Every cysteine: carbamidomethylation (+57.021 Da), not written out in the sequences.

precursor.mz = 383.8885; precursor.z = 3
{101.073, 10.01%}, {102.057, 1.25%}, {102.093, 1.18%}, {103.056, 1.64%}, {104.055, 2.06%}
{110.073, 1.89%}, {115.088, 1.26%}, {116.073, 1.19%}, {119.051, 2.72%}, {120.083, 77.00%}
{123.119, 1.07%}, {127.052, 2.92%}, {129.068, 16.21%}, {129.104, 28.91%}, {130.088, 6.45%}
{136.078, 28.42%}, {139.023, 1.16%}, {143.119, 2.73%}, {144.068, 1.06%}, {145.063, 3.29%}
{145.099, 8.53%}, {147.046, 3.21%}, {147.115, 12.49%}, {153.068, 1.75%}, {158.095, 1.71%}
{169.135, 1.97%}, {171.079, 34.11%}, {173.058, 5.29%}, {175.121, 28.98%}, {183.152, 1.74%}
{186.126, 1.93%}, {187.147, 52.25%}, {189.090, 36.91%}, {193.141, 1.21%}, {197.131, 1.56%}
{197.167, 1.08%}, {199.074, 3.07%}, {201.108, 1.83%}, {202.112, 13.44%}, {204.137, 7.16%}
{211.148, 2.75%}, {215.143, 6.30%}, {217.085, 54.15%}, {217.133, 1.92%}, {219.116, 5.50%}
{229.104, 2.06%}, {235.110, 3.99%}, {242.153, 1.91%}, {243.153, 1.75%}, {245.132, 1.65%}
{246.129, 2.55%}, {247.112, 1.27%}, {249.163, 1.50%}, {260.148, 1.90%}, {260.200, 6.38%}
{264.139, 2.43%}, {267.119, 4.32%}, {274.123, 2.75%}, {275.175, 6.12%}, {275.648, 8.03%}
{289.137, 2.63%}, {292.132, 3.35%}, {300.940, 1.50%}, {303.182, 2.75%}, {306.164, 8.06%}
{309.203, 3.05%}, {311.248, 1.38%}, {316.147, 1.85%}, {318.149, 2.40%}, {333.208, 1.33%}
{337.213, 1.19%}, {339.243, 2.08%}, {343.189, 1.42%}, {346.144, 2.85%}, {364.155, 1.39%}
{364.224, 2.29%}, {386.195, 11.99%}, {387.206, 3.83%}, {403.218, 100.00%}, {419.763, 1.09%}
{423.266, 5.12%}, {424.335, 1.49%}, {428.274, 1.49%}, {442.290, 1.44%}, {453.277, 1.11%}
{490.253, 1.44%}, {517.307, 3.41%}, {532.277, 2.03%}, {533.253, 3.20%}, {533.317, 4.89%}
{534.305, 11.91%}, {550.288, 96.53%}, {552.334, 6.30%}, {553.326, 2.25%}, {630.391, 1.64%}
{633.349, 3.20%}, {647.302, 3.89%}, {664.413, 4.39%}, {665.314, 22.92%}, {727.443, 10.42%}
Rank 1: YMKPLIEAGK (very likely, 90%)
Chemical formula: C53H88N12O14S; Monoisotopic mass: 1148.6264 Da; Matched intensity: 14%; Bonds covered: 7 of 9; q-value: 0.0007; Neutral mass: 1148.644 Da; Order not fixed by the main ion series: Y1-M2, I6-E7
Labelled peaks:
m/z 102.057: immonium E
m/z 104.055: immonium M
m/z 129.104: y1-H2O
m/z 130.088: y1-NH3
m/z 136.078: immonium Y
m/z 147.115: y1
m/z 186.126: y2-H2O
m/z 204.137: y2
m/z 243.153: y7+++
m/z 267.119: a2
m/z 275.175: y3
m/z 364.224: y7++
m/z 419.763: y8-NH3++
m/z 428.274: y8++
m/z 517.307: y5
m/z 630.391: y6
m/z 633.349: b5
m/z 727.443: y7

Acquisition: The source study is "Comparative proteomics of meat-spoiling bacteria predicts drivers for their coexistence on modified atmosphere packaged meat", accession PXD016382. Sample details: material: bacterial cells; medium: meat simulation medium; time: exponential growth phase. Proteins were cut into peptides with trypsin. Instrument: Q Exactive HF-X (fragmentation by HCD).